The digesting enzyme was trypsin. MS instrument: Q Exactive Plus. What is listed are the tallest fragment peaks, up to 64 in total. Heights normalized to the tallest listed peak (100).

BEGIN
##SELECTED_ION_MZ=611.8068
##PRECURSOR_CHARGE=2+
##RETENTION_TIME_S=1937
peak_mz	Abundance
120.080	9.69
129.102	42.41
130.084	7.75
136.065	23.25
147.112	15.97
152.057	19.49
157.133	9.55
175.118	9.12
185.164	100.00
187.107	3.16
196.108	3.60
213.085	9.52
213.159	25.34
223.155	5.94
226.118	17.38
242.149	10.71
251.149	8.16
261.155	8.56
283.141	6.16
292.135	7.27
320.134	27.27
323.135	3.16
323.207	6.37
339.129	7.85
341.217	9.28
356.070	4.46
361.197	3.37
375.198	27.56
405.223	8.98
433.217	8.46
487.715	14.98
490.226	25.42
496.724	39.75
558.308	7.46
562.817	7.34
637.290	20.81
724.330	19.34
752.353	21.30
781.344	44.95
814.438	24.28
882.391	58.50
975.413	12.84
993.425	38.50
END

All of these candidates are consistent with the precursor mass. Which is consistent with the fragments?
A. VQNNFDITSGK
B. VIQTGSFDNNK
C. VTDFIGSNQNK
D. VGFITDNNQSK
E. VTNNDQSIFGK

B

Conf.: very strong, 99%
Labelled peaks:
ion	m/z
a2	185.16
y8	882.39
y7	781.34
y1-H2O	129.10
y9-H2O 2+	496.72
y9-NH3	993.43
y3	375.20
y4	490.23
b2	213.16
y5	637.29
y6	724.33
y1	147.11
IQ internal	242.15
immonium F	120.08
b3	341.22
y2	261.16
b3-H2O	323.21